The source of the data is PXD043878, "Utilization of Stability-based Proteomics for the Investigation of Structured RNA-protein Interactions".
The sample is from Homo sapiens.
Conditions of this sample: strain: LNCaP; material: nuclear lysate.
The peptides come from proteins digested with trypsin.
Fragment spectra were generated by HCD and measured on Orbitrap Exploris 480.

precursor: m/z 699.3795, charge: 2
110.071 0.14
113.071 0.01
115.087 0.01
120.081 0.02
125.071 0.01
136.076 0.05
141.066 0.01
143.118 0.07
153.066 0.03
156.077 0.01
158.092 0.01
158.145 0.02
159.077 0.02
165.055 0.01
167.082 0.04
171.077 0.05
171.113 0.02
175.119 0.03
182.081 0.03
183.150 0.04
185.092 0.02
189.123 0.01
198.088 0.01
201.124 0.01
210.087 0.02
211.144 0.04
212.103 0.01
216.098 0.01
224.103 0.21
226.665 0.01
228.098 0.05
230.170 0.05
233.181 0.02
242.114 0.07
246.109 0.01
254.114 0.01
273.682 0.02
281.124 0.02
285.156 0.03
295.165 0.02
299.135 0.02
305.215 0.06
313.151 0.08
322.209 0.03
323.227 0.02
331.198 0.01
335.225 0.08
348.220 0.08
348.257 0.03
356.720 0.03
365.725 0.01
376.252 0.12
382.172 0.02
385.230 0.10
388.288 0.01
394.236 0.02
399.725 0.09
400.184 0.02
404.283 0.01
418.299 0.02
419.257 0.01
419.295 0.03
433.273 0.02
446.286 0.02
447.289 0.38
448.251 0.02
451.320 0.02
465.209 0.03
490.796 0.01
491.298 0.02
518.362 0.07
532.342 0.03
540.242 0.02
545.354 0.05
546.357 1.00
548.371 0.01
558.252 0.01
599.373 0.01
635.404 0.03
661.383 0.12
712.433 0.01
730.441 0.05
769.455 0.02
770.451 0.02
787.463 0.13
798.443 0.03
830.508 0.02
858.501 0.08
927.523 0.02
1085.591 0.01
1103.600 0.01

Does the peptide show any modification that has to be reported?
Yes. Present: a TMTpro tag on the N-terminus.

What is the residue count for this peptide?
Number of residues: 12.

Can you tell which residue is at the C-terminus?
Tyrosine, i.e. Y.

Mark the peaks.
182.081 = y1 | 295.165 = y2 | 376.252 = b1 | 447.289 = b2 | 546.357 = b3 | 730.441 = b5 | 787.463 = b6 | 858.501 = b7 | 1103.600 = b10 | 712.433 = b5-18 | 769.455 = b6-18 | 927.523 = b8-18 | 1085.591 = b10-18 | 348.257 = a1 | 419.295 = a2 | 518.362 = a3 | 830.508 = a7 | 141.066 = internal-AS-18 | 143.118 = internal-AV-28 | 159.077 = internal-AS | 167.082 = internal-PS-18 | 171.113 = internal-AV | 185.092 = internal-PS | 198.088 = internal-SGA-18 | 216.098 = internal-SGA | 224.103 = internal-PSG-18 | 228.098 = internal-STG-18 | 242.114 = internal-PSG | 246.109 = internal-STG | 313.151 = internal-PSGA | 400.184 = internal-PSGAS | 136.076 = immonium Y | 305.215 = cleaved tag

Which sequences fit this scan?
[TMTpro]-AAVPSGASTGIY
Estimated probability: 0.99
Alternatives: -

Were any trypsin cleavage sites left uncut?
It has none.

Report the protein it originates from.
Gamma-enolase (ENO2, P09104), residues 33 to 44; number of other genes with the same peptide: 2.

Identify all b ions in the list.
b1, b2, b3, b5, b6, b7 and b10.

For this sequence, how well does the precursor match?
By calculation the m/z is 699.3834, which means an error of -5.6 ppm.